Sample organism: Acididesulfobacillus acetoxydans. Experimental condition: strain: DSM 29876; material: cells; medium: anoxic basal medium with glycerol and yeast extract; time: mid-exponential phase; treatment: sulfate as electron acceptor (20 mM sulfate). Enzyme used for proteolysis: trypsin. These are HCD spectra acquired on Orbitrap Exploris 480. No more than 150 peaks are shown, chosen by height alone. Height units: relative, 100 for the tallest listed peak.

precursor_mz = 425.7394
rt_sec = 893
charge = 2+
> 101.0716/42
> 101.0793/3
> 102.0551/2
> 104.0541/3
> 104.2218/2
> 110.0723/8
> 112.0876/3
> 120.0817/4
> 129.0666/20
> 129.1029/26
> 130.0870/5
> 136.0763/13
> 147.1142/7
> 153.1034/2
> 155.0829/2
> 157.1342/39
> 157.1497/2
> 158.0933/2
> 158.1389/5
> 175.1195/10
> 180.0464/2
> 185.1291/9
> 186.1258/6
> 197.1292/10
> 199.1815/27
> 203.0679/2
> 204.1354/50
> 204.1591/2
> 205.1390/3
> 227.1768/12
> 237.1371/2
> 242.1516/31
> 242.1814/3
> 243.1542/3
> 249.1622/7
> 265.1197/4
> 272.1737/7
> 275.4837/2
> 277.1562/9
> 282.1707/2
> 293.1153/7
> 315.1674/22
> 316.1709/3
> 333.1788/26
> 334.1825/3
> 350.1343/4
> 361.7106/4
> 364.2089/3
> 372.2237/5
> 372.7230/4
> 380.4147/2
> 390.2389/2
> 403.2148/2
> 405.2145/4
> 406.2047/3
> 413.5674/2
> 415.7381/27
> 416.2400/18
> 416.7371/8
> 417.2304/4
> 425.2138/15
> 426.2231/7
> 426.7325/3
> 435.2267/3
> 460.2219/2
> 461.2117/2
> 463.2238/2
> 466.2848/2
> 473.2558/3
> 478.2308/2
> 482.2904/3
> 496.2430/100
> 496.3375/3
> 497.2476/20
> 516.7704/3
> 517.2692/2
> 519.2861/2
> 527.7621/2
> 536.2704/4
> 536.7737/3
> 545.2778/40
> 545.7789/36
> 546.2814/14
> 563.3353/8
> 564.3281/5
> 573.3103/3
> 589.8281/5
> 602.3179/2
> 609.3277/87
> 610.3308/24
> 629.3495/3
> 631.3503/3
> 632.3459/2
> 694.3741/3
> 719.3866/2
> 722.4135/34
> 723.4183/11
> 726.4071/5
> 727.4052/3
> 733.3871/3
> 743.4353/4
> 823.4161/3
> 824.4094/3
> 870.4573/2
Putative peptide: GALLYEGK (99%)
Mods: none; Formula: C39H63N9O12; Matched intensity: 65%; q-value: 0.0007; Protein: Phosphoribosylaminoimidazole-succinocarboxamide synthase (purC, A0A8S0W7N9); Residues: 4-11; Organism: Acididesulfobacillus acetoxydans; Observed mass: 849.464 Da
Explained peaks: 496.24 [y4+], 609.33 [y5+], 204.14 [y2+], 101.07 [a2+], 157.13 [internal AL-CO], 722.41 [y6+], 242.15 [b3+], 199.18 [internal LL-CO], 333.18 [y3+], 129.10 [y1-H2O+], 610.33 [y5+ 13C], 315.17 [y3-H2O+], 497.25 [y4+ 13C], 129.07 [b2+], 136.08 [Y immonium], 227.18 [internal LL], 723.42 [y6+ 13C], 277.16 [internal LY], 185.13 [internal AL], 293.12 [internal YE], 249.16 [internal LY-CO], 147.11 [y1+], 186.13 [y2-H2O+], 130.09 [y1-NH3+], 158.14 [internal AL-CO 13C], 417.23 [prec-NH3++], 265.12 [internal YE-CO], 350.13 [internal YEG], 361.71 [y6++], 243.15 [b3+ 13C], 205.14 [y2+ 13C], 316.17 [y3-H2O+ 13C], 334.18 [y3+ 13C], 102.06 [E immonium], 390.24 [internal LLY], 478.23 [y4-H2O+], 519.29 [internal LLYE], 463.22 [internal LYEG]